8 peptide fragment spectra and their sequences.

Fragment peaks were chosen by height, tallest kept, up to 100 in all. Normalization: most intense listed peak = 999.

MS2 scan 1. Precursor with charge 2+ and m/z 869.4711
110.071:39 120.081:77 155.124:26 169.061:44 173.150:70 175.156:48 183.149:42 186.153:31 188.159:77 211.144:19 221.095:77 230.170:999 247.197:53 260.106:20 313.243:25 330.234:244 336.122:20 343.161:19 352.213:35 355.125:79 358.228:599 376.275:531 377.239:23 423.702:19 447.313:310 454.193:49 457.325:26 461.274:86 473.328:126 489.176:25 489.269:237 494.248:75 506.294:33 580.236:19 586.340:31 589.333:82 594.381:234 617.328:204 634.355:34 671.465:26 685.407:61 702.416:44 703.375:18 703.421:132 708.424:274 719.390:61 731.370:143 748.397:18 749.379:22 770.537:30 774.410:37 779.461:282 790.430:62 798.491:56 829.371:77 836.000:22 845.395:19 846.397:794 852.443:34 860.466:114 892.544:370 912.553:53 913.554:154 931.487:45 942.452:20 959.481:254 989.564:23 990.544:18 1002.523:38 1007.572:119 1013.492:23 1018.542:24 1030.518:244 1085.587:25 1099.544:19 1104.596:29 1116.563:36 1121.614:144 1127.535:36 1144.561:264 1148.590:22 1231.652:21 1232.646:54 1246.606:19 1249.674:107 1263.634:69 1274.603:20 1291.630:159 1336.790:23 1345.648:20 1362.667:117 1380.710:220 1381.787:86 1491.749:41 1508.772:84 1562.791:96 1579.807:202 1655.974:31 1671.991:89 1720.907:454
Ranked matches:
* (tmt)-QMQNDLANFAK(tmt) (0.99)
PTMs: a TMT 6/10/11-plex tag on the N-terminus and a TMT 6/10/11-plex tag on K11
Marked peaks: 120.08: immonium F; 230.17: whole tag; 260.11: internal-MQ; 330.23: a(1); 343.16: internal-NDL; 358.23: b(1); 376.28: y(1); 447.31: y(2); 461.27: a(2); 489.18: internal-MQND; 489.27: b(2); 589.33: a(3); 594.38: y(3); 617.33: b(3); 703.38: a(4); 708.42: y(4); 731.37: b(4); 779.46: y(5); 829.37: b(5)-NH3; 846.40: b(5); 860.47: prec-H2O²⁺; 892.54: y(6); 931.49: a(6); 942.45: b(6)-NH3; 959.48: b(6); 989.56: y(7)-H2O; 990.54: y(7)-NH3; 1002.52: a(7); 1007.57: y(7); 1013.49: b(7)-NH3; 1030.52: b(7); 1104.60: y(8)-NH3; 1116.56: a(8); 1121.61: y(8); 1127.54: b(8)-NH3; 1144.56: b(8); 1231.65: y(9)-H2O; 1232.65: y(9)-NH3; 1249.67: y(9); 1263.63: a(9); 1274.60: b(9)-NH3; 1291.63: b(9); 1345.65: b(10)-NH3; 1362.67: b(10); 1380.71: y(10)

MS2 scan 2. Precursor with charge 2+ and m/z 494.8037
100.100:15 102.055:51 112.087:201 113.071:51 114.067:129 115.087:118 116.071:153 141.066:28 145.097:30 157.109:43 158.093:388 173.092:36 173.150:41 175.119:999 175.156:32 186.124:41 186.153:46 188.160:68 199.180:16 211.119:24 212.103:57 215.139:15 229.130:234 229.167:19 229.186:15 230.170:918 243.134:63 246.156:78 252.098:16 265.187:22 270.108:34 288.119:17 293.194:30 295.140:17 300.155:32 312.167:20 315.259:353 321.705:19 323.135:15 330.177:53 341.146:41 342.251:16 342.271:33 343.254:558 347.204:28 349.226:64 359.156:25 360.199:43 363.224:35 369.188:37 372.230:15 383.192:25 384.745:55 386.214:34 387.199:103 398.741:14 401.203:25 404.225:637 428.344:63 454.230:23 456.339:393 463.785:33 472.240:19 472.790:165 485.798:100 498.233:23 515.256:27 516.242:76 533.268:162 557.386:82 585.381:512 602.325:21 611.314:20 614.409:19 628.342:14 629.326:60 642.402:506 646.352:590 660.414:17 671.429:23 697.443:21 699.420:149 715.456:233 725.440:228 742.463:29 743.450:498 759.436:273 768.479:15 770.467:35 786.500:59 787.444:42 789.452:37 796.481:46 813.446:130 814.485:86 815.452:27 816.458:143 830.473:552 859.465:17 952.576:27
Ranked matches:
* (tmt)-IIEGTAR (0.99)
PTMs: a TMT 6/10/11-plex tag on the N-terminus; Protein match: Large ribosomal subunit protein uL11 (rplK, P0A0F1)
Marked peaks: 102.06: immonium E; 112.09: immonium R-NH3; 145.10: internal-TA-CO; 157.11: y(1)-H2O; 158.09: y(1)-NH3; 173.09: internal-TA; 175.12: y(1); 215.14: internal-IE-CO; 229.13: y(2)-NH3; 230.17: whole tag; 243.13: internal-IE; 246.16: y(2); 270.11: internal-EGT-H2O; 288.12: internal-EGT; 300.16: internal-IEG; 315.26: a(1); 330.18: y(3)-NH3; 343.25: b(1); 347.20: y(3); 359.16: internal-EGTA; 386.21: y(4)-H2O; 387.20: y(4)-NH3; 401.20: internal-IEGT; 404.23: y(4); 428.34: a(2); 456.34: b(2); 485.80: prec-H2O²⁺; 515.26: y(5)-H2O; 516.24: y(5)-NH3; 533.27: y(5); 557.39: a(3); 585.38: b(3); 614.41: a(4); 628.34: y(6)-H2O; 629.33: y(6)-NH3; 642.40: b(4); 646.35: y(6); 715.46: a(5); 725.44: b(5)-H2O; 743.45: b(5); 796.48: b(6)-H2O; 814.49: b(6)

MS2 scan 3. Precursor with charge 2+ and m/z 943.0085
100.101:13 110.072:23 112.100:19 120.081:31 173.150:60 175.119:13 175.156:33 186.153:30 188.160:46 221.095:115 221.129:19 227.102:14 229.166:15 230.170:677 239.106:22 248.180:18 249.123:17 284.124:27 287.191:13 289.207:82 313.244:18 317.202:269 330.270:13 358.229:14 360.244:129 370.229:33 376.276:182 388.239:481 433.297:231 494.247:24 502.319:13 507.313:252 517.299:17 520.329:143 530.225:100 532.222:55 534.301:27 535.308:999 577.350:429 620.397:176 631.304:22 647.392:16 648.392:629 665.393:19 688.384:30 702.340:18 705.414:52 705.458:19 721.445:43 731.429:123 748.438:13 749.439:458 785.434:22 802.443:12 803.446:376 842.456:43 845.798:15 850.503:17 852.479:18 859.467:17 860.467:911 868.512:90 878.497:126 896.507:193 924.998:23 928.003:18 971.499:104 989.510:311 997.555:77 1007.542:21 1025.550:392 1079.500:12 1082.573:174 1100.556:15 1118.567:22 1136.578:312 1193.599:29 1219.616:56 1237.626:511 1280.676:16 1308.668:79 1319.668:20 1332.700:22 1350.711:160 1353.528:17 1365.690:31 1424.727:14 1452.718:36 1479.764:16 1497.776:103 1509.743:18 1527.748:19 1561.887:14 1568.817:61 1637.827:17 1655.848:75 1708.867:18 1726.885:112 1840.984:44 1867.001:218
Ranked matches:
* (tmt)-SAFITFEGPEGSGK(tmt) (0.99)
PTMs: a TMT 6/10/11-plex tag on the N-terminus and a TMT 6/10/11-plex tag on K14; Protein match: Thymidylate kinase (tmk, P65248)
Marked peaks: 120.08: immonium F; 221.13: internal-TF-CO; 227.10: internal-PE; 230.17: whole tag; 249.12: internal-TF; 284.12: internal-EGP; 289.21: a(1); 317.20: b(1); 360.24: a(2); 370.23: b(2)-H2O; 376.28: y(1); 388.24: b(2); 433.30: y(2); 502.32: y(3)-H2O; 507.31: a(3); 517.30: b(3)-H2O; 520.33: y(3); 535.31: b(3); 577.35: y(4); 620.40: a(4); 648.39: b(4); 688.38: y(5)-H2O; 721.45: a(5); 731.43: b(5)-H2O; 749.44: b(5); 785.43: y(6)-H2O; 803.45: y(6); 842.46: y(7)-H2O; 860.47: y(7); 868.51: a(6); 878.50: b(6)-H2O; 896.51: b(6); 971.50: y(8)-H2O; 989.51: y(8); 997.56: a(7); 1007.54: b(7)-H2O; 1025.55: b(7); 1082.57: b(8); 1118.57: y(9)-H2O; 1136.58: y(9); 1219.62: y(10)-H2O; 1237.63: y(10); 1280.68: a(10); 1308.67: b(10); 1332.70: y(11)-H2O; 1350.71: y(11); 1365.69: b(11); 1424.73: a(12); 1452.72: b(12); 1479.76: y(12)-H2O; 1497.78: y(12); 1509.74: b(13); 1568.82: y(13)

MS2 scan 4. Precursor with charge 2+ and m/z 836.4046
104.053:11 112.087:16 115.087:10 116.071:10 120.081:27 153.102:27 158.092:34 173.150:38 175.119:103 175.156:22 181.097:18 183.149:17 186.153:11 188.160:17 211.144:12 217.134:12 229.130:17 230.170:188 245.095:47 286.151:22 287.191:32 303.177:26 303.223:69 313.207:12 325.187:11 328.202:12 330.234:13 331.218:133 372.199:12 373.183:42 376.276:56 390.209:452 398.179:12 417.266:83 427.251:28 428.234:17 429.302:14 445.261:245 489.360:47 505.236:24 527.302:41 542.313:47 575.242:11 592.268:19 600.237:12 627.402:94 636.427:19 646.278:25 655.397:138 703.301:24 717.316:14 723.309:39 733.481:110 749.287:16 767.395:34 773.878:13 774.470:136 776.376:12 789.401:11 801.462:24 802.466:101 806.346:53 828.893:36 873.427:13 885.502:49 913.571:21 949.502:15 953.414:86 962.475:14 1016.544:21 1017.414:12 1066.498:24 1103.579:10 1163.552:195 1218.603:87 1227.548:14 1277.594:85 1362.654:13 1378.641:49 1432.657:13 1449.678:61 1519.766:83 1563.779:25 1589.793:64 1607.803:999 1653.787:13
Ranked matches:
* (tmt)-TNPIFM(ox)MSDSGAR (0.99)
PTMs: a TMT 6/10/11-plex tag on the N-terminus and oxidation on M6
Marked peaks: 104.05: immonium M; 112.09: immonium R-NH3; 120.08: immonium F; 158.09: y(1)-NH3; 175.12: y(1); 229.13: y(2)-NH3; 230.17: whole tag; 286.15: y(3)-NH3; 303.18: y(3); 303.22: a(1); 325.19: internal-NPI; 331.22: b(1); 372.20: y(4)-H2O; 373.18: y(4)-NH3; 390.21: y(4); 417.27: a(2); 427.25: b(2)-H2O; 428.23: b(2)-NH3; 445.26: b(2); 505.24: y(5); 542.31: b(3); 575.24: y(6)-NH3; 592.27: y(6); 627.40: a(4); 655.40: b(4); 723.31: y(7); 774.47: a(5); 802.47: b(5); 806.35: y(8)-CH4SO; 885.50: b(6)-CH4SO; 949.50: b(6); 953.41: y(9)-CH4SO; 1016.54: b(7)-CH4SO; 1017.41: y(9); 1066.50: y(10)-CH4SO; 1103.58: b(8)-CH4SO; 1163.55: y(11)-CH4SO; 1218.60: b(9)-CH4SO; 1227.55: y(11); 1277.59: y(12)-CH4SO; 1362.65: b(11)-CH4SO

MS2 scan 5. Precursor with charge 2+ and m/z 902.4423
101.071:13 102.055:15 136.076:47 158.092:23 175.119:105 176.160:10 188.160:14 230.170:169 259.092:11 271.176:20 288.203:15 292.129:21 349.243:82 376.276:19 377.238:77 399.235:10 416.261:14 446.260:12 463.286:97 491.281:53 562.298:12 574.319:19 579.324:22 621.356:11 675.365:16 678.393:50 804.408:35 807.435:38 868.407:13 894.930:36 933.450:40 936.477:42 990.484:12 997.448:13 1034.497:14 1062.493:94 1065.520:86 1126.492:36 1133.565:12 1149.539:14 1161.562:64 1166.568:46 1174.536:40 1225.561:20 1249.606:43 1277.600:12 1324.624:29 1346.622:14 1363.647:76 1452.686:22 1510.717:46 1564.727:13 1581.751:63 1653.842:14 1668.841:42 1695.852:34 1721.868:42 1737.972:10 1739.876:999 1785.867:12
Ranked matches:
* (tmt)-FNM(ox)TEEEVYQLR (0.99)
PTMs: a TMT 6/10/11-plex tag on the N-terminus and oxidation on M3; Protein match: Carbamoyl phosphate synthase large chain (carB, P63739)
Marked peaks: 101.07: immonium Q; 102.06: immonium E; 136.08: immonium Y; 158.09: y(1)-NH3; 175.12: y(1); 230.17: whole tag; 271.18: y(2)-NH3; 288.20: y(2); 349.24: a(1); 377.24: b(1); 399.24: y(3)-NH3; 416.26: y(3); 463.29: a(2); 491.28: b(2); 562.30: y(4)-NH3; 574.32: b(3)-CH4SO; 579.32: y(4); 675.37: b(4)-CH4SO; 678.39: y(5); 804.41: b(5)-CH4SO; 807.44: y(6); 868.41: b(5); 933.45: b(6)-CH4SO; 936.48: y(7); 997.45: b(6); 1062.49: b(7)-CH4SO; 1065.52: y(8); 1126.49: b(7); 1149.54: y(9)-NH3; 1161.56: b(8)-CH4SO; 1166.57: y(9); 1225.56: b(8); 1249.61: y(10)-CH4SO; 1324.62: b(9)-CH4SO; 1363.65: y(11)-CH4SO; 1452.69: b(10)-CH4SO

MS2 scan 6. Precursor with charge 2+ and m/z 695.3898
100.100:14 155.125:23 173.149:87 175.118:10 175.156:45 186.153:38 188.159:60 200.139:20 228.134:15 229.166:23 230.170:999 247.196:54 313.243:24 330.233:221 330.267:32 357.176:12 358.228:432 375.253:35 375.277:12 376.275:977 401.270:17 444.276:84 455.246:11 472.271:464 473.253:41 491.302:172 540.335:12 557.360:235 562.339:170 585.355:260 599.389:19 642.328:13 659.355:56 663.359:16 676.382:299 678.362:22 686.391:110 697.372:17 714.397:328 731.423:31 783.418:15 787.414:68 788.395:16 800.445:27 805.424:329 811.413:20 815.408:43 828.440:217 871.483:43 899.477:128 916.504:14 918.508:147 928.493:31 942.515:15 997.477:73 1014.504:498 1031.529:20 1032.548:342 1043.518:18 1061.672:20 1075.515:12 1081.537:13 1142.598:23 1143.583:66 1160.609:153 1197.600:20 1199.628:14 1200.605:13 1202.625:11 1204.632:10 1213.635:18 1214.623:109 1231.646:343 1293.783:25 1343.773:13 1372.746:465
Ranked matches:
* (tmt)-QNIENADK(tmt) (0.99)
PTMs: a TMT 6/10/11-plex tag on the N-terminus and a TMT 6/10/11-plex tag on K8; Protein match: Immunoglobulin-binding protein Sbi (sbi, Q931F4)
Marked peaks: 200.14: internal-NI-CO; 228.13: internal-NI; 230.17: whole tag; 330.23: a(1); 357.18: internal-NIE; 358.23: b(1); 376.28: y(1); 444.28: a(2); 455.25: b(2)-NH3; 472.27: b(2); 491.30: y(2); 557.36: a(3); 562.34: y(3); 585.36: b(3); 659.36: y(4)-NH3; 676.38: y(4); 697.37: b(4)-NH3; 714.40: b(4); 787.41: y(5)-H2O; 788.40: y(5)-NH3; 800.45: a(5); 805.42: y(5); 811.41: b(5)-NH3; 828.44: b(5); 871.48: a(6); 899.48: b(6); 918.51: y(6); 997.48: b(7)-NH3; 1014.50: b(7); 1032.55: y(7)

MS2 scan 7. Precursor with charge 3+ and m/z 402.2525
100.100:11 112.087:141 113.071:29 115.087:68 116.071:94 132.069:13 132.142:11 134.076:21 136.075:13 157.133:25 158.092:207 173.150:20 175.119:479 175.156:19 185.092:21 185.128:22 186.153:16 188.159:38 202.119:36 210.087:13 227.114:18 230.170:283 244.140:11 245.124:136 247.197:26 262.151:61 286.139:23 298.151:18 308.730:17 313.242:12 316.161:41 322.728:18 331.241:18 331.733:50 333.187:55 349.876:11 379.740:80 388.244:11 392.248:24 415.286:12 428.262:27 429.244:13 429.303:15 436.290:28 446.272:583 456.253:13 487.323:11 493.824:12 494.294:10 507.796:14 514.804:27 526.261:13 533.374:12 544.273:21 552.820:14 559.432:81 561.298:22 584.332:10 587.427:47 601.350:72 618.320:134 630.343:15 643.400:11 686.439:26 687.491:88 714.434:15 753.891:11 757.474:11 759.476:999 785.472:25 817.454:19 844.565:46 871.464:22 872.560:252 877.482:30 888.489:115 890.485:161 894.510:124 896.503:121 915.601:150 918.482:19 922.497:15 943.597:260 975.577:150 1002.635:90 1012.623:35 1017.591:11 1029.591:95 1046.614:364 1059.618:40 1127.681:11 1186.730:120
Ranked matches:
* (tmt)-K(tmt)GDLASR (0.99)
PTMs: a TMT 6/10/11-plex tag on the N-terminus and a TMT 6/10/11-plex tag on K1; Protein match: Large ribosomal subunit protein bL17 (rplQ, Q99S46)
Marked peaks: 112.09: immonium R-NH3; 157.13: internal-LA-CO; 158.09: y(1)-NH3; 175.12: y(1); 185.13: internal-LA; 230.17: whole tag; 244.14: y(2)-H2O; 245.12: y(2)-NH3; 262.15: y(2); 286.14: internal-GDL; 316.16: y(3)-NH3; 322.73: b(2)²⁺; 333.19: y(3); 428.26: y(4)-H2O; 429.24: y(4)-NH3; 446.27: y(4); 544.27: y(5)-NH3; 559.43: a(1); 561.30: y(5); 587.43: b(1); 618.32: y(6); 759.48: b(3); 844.57: a(4); 872.56: b(4); 915.60: a(5); 943.60: b(5); 1012.62: b(6)-H2O

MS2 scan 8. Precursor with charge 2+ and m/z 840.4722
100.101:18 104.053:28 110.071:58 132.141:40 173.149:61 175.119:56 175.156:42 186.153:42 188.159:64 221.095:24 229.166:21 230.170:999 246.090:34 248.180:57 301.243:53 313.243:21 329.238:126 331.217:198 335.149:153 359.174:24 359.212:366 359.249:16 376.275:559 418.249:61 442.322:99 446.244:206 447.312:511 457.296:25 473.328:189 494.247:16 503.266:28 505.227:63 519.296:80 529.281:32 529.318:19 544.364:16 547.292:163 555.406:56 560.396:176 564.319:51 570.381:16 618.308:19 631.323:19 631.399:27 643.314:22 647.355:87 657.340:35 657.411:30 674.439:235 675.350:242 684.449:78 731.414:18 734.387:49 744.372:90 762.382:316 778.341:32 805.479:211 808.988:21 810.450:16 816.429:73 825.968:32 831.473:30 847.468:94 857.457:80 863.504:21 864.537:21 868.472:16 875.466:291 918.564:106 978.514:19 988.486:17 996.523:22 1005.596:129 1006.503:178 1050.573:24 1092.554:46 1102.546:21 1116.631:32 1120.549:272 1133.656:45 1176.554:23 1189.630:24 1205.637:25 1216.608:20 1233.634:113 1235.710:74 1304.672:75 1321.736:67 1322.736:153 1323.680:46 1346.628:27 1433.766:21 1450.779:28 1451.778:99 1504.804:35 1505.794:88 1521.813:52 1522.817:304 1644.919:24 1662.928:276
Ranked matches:
* (tmt)-ESTQSLMNIAK(tmt) (0.99)
PTMs: a TMT 6/10/11-plex tag on the N-terminus and a TMT 6/10/11-plex tag on K11
Marked peaks: 104.05: immonium M; 230.17: whole tag; 246.09: internal-MN; 331.22: a(1); 359.17: internal-LMN; 359.21: b(1); 359.25: y(1)-NH3; 376.28: y(1); 418.25: a(2); 446.24: b(2); 447.31: y(2); 519.30: a(3); 529.28: b(3)-H2O; 547.29: b(3); 560.40: y(3); 647.36: a(4); 657.34: b(4)-H2O; 657.41: y(4)-NH3; 674.44: y(4); 675.35: b(4); 734.39: a(5); 744.37: b(5)-H2O; 762.38: b(5); 805.48: y(5); 831.47: prec-H2O²⁺; 847.47: a(6); 857.46: b(6)-H2O; 875.47: b(6); 918.56: y(6); 978.51: a(7); 1005.60: y(7); 1006.50: b(7); 1092.55: a(8); 1102.55: b(8)-H2O; 1116.63: y(8)-NH3; 1120.55: b(8); 1133.66: y(8); 1205.64: a(9); 1216.61: b(9)-NH3; 1233.63: b(9); 1304.67: b(10); 1321.74: y(10)

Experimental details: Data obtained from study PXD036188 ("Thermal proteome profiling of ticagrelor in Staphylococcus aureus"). The sample material stems from Staphylococcus aureus. Digestion of the proteins employed trypsin. Acquisition was done on Q Exactive.